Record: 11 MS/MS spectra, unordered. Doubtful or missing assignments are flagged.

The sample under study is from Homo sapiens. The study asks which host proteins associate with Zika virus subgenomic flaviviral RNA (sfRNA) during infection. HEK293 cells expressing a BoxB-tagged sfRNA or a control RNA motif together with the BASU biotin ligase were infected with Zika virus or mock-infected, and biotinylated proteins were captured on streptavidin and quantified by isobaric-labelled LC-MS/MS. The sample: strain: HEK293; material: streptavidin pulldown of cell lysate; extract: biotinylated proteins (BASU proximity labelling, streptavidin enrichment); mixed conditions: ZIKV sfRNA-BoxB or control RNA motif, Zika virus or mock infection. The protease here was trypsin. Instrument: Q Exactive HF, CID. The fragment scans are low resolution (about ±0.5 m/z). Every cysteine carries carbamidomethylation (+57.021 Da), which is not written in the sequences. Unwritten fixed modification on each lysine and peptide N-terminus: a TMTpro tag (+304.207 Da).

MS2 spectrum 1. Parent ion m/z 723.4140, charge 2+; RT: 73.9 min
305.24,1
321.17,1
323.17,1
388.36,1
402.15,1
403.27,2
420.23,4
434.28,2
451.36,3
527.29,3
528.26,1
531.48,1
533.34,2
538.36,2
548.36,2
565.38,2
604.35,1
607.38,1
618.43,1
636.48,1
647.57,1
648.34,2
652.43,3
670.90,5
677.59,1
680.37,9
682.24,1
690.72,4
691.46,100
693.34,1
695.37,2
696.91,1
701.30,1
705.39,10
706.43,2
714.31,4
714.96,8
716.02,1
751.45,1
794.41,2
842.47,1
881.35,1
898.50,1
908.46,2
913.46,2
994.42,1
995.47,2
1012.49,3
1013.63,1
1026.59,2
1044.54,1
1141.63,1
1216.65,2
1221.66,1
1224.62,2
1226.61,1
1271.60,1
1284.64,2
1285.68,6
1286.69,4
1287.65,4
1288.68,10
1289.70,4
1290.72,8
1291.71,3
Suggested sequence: ENFVNSK (90%)
Ions assigned: 451.36 y1, 652.43 y3, 1012.49 y6, 794.41 b4, 714.31 prec-H2O²⁺, 1013.63 y6 isotope

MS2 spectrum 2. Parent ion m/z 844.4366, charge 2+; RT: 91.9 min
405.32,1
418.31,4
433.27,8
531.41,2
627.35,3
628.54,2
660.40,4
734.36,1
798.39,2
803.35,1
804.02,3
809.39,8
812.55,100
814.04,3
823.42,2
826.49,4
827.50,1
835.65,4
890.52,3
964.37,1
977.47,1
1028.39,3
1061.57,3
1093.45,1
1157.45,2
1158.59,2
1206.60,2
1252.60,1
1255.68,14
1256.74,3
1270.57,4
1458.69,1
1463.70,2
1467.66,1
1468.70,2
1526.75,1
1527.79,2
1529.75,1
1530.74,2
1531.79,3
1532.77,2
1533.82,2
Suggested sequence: LLETESFQM(ox)NR (90%)
Ions assigned: 798.39 y6, 1028.39 y8, 1270.57 y10, 418.31 b1, 531.41 b2, 660.40 b3, 890.52 b5, 835.65 prec-H2O²⁺

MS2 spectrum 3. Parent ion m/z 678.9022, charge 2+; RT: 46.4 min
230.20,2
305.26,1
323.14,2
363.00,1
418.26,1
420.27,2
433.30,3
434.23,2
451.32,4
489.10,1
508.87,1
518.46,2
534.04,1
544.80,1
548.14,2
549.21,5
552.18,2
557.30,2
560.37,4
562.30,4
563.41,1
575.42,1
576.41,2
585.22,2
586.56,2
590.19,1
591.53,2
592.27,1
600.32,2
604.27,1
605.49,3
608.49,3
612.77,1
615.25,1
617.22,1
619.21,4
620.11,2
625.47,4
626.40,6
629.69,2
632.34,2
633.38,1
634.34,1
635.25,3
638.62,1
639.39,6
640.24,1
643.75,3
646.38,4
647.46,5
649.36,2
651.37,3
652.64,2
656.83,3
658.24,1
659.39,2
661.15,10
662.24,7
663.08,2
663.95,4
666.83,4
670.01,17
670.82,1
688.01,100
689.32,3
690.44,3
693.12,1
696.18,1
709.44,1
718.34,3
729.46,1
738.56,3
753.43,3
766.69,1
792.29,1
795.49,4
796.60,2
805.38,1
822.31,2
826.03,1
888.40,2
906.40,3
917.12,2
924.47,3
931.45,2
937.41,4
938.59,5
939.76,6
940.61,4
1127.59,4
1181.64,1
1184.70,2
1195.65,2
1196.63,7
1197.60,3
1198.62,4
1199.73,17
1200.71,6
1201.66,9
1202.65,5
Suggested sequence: QEGVSTK (90%)
Ions assigned: 451.32 y1, 639.39 y3, 738.56 y4, 795.49 y5, 924.47 y6, 562.30 b2, 619.21 b3, 718.34 b4, 888.40 b6-H2O, 690.44 a4, 670.01 prec-H2O²⁺, 563.41 b2 isotope, 620.11 b3 isotope, 640.24 y3 isotope, 796.60 y5 isotope

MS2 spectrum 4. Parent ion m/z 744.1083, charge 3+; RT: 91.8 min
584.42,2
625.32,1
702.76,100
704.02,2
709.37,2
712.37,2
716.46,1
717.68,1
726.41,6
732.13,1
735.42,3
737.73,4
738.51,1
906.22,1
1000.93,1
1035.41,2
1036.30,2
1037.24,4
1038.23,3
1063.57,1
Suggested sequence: DVTDKPLDLSSK (90%)
Ions assigned: 735.42 b4

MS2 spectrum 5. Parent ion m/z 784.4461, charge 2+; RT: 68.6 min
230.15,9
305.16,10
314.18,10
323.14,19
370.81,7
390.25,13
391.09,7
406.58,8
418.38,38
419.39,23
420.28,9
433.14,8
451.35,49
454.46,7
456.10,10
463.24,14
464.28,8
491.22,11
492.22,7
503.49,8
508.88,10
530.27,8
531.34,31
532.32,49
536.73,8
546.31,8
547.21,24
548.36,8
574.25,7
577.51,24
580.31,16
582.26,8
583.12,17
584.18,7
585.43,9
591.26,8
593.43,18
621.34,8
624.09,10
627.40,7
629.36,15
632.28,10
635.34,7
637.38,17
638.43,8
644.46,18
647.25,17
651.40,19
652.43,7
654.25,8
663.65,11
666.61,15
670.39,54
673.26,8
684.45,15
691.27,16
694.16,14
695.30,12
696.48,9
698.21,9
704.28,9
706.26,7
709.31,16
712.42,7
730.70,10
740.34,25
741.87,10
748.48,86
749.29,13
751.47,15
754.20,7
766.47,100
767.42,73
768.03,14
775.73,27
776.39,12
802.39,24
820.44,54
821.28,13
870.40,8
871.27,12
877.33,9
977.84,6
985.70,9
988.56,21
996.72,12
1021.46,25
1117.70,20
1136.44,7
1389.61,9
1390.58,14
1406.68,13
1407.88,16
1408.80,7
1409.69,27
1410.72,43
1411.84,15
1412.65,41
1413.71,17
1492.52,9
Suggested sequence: LESGEPAEK (99%)
Ions assigned: 451.35 y1, 580.31 y2, 651.40 y3, 748.48 y4, 1021.46 y7, 418.38 b1, 691.27 b4, 820.44 b5, 988.56 b7, 1117.70 b8, 802.39 b5-H2O, 390.25 a1, 775.73 prec-H2O²⁺, 652.43 y3 isotope, 749.29 y4 isotope, 821.28 b5 isotope

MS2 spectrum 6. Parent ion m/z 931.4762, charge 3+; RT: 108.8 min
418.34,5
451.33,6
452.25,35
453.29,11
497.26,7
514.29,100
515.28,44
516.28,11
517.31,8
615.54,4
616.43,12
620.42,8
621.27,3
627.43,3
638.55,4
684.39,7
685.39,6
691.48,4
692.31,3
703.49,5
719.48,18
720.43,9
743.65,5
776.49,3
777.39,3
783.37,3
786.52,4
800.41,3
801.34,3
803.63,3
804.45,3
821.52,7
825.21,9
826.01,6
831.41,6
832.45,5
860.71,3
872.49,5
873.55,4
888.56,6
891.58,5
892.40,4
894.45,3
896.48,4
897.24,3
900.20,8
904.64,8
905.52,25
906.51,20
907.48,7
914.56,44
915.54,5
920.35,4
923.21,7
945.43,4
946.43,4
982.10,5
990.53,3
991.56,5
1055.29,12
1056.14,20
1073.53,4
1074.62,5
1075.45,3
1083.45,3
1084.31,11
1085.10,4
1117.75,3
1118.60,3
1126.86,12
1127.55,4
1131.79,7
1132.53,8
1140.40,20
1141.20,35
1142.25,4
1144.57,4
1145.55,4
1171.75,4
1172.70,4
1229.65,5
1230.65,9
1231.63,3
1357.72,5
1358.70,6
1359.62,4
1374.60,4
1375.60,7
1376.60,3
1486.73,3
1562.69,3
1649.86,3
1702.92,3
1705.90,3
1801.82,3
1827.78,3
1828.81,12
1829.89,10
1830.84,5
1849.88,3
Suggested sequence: FPAVGEPNIQQYAQNM(ox)GLPQNR (99%)
Ions assigned: 514.29 y4, 627.43 y5, 684.39 y6, 831.41 y7, 945.43 y8, 1073.53 y9, 1144.57 y10, 452.25 b1, 620.42 b3, 719.48 b4, 776.49 b5, 905.52 b6, 1229.65 b9, 1357.72 b10, 825.21 b12²⁺, 1055.29 b16²⁺, 1140.40 b18²⁺, 497.26 y4-NH3, 1127.55 y10-NH3, 1702.92 b13-NH3, 453.29 b1 isotope, 515.28 y4 isotope, 621.27 b3 isotope, 720.43 b4 isotope, 1145.55 y10 isotope

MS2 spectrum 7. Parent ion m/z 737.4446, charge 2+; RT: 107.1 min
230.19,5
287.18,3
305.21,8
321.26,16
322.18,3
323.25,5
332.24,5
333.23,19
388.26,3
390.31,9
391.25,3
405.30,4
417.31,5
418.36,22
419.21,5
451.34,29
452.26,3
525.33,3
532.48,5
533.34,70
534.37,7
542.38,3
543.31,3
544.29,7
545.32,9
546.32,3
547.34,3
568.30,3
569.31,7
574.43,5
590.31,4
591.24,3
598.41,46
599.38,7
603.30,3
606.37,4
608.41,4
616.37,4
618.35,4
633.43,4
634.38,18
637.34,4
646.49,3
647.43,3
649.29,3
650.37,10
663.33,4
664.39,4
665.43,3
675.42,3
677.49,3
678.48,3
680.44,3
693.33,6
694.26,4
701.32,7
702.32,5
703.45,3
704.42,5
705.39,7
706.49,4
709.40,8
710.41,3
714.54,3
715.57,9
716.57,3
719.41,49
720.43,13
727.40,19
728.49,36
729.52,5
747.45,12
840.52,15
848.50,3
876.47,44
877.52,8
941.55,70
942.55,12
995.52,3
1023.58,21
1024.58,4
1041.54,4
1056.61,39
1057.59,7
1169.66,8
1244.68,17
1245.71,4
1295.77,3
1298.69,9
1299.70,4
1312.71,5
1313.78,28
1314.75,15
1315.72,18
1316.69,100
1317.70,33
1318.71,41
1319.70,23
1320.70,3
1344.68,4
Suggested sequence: LDTLEFK (99%)
Ions assigned: 451.34 y1, 598.41 y2, 727.40 y3, 840.52 y4, 941.55 y5, 1056.61 y6, 418.36 b1, 533.34 b2, 634.38 b3, 747.45 b4, 876.47 b5, 1023.58 b6, 709.40 y3-H2O, 616.37 b3-H2O, 390.31 a1, 606.37 a3, 848.50 a5, 728.49 prec-H2O²⁺, 419.21 b1 isotope, 452.26 y1 isotope, 534.37 b2 isotope, 599.38 y2 isotope, 877.52 b5 isotope, 942.55 y5 isotope, 1024.58 b6 isotope, 1057.59 y6 isotope

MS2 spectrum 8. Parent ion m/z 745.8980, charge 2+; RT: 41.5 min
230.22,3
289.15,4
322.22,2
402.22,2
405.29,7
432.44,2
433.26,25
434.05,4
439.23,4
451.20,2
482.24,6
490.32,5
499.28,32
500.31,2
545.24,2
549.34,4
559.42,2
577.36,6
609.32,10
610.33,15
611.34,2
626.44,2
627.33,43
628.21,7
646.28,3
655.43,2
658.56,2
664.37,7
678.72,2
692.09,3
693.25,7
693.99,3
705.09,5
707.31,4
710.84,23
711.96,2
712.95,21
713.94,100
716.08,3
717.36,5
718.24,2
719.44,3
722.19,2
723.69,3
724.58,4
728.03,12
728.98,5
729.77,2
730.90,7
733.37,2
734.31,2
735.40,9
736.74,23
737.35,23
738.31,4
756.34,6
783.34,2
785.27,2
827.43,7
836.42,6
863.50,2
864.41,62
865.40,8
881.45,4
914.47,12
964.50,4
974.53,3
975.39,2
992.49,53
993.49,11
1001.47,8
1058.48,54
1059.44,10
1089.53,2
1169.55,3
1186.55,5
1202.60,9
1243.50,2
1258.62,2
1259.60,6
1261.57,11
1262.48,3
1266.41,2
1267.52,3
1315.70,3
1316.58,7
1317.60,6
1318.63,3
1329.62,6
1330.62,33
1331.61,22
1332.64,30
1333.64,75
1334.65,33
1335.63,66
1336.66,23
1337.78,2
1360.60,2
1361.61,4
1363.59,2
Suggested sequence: QGSSAEQPLGGR (99%)
Ions assigned: 289.15 y3, 402.22 y4, 499.28 y5, 627.33 y6, 756.34 y7, 827.43 y8, 914.47 y9, 1001.47 y10, 1058.48 y11, 433.26 b1, 490.32 b2, 577.36 b3, 664.37 b4, 735.40 b5, 864.41 b6, 992.49 b7, 1089.53 b8, 1202.60 b9, 1259.60 b10, 1316.58 b11, 482.24 y5-NH3, 609.32 y6-H2O, 610.33 y6-NH3, 646.28 b4-H2O, 717.36 b5-H2O, 974.53 b7-H2O, 405.29 a1, 549.34 a3, 707.31 a5, 836.42 a6, 964.50 a7, 736.74 prec-H2O²⁺, 500.31 y5 isotope, 611.34 y6-NH3 isotope, 628.21 y6 isotope, 718.24 b5-H2O isotope, 865.40 b6 isotope, 993.49 b7 isotope, 1059.44 y11 isotope, 1317.60 b11 isotope

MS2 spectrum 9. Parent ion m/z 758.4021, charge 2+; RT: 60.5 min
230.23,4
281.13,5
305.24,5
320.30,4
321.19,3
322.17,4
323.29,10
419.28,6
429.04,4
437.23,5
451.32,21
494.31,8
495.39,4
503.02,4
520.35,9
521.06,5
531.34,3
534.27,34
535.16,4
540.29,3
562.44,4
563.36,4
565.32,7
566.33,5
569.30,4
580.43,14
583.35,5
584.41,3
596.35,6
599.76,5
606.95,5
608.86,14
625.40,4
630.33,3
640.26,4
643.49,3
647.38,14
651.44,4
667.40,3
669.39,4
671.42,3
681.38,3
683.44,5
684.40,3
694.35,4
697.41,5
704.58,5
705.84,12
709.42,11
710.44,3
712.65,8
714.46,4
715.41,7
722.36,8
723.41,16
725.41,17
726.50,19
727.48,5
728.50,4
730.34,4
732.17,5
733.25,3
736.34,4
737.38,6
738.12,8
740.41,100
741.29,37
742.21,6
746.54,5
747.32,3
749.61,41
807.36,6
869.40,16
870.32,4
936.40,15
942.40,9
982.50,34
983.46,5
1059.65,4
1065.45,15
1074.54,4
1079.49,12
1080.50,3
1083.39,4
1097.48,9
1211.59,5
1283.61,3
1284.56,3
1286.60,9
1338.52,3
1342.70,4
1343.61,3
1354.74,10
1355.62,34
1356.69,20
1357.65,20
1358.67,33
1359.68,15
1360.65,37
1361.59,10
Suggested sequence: NDICEEK (99%)
Ions assigned: 451.32 y1, 580.43 y2, 709.42 y3, 869.40 y4, 982.50 y5, 1097.48 y6, 419.28 b1, 534.27 b2, 647.38 b3, 807.36 b4, 936.40 b5, 1065.45 b6, 562.44 y2-H2O, 1079.49 y6-H2O, 630.33 b3-NH3, 749.61 prec-H2O²⁺, 535.16 b2 isotope, 710.44 y3 isotope, 870.32 y4 isotope, 983.46 y5 isotope

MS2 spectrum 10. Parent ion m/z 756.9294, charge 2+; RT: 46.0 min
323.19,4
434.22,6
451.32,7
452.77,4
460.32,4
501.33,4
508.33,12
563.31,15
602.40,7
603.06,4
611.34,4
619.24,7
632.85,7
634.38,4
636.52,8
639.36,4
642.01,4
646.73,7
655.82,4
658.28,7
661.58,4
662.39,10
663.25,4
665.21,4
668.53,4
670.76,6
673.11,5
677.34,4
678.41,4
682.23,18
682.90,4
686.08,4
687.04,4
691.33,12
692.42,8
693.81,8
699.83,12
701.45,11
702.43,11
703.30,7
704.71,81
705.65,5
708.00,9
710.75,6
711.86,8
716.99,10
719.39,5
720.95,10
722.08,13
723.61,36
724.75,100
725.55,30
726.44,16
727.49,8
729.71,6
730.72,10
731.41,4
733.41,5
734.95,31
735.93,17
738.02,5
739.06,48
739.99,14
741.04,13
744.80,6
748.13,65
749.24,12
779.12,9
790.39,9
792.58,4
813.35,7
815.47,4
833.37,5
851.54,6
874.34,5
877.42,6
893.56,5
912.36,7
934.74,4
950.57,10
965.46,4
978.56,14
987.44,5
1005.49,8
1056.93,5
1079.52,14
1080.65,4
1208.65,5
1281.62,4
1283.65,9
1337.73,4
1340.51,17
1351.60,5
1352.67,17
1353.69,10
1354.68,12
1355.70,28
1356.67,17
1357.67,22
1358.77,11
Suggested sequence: EEVQSQGK (99%)
Ions assigned: 451.32 y1, 508.33 y2, 636.52 y3, 723.61 y4, 851.54 y5, 950.57 y6, 1079.52 y7, 563.31 b2, 662.39 b3, 790.39 b4, 877.42 b5, 1005.49 b6, 987.44 b6-H2O, 634.38 a3, 748.13 prec-H2O²⁺, 663.25 b3 isotope, 1080.65 y7 isotope

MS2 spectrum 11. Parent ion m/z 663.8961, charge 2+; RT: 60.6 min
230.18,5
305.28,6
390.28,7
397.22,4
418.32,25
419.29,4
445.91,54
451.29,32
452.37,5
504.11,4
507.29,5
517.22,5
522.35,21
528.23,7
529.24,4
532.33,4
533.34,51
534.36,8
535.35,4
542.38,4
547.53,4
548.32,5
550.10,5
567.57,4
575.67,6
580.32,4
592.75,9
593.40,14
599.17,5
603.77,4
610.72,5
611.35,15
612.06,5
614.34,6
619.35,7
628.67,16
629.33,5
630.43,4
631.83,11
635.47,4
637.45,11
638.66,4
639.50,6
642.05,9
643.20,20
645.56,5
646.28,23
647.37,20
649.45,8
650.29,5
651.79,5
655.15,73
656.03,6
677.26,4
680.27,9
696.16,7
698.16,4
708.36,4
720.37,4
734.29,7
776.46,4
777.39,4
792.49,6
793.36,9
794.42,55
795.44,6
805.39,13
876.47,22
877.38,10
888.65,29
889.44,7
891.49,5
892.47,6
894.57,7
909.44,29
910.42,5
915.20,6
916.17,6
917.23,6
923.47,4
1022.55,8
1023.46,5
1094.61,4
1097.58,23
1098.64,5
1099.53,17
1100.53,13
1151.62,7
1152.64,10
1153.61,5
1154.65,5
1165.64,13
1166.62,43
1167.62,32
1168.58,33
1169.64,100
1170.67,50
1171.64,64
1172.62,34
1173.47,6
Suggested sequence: LDNSAAK (65%); IDNSAAK (35%)
The I/L forms fit the peaks equally well.
Ions assigned (best match): 451.29 y1, 522.35 y2, 593.40 y3, 794.42 y5, 909.44 y6, 418.32 b1, 533.34 b2, 647.37 b3, 805.39 b5, 876.47 b6, 776.46 y5-H2O, 891.49 y6-H2O, 892.47 y6-NH3, 629.33 b3-H2O, 390.28 a1, 619.35 a3, 655.15 prec-H2O²⁺, 419.29 b1 isotope, 452.37 y1 isotope, 534.36 b2 isotope, 795.44 y5 isotope, 877.38 b6 isotope, 910.42 y6 isotope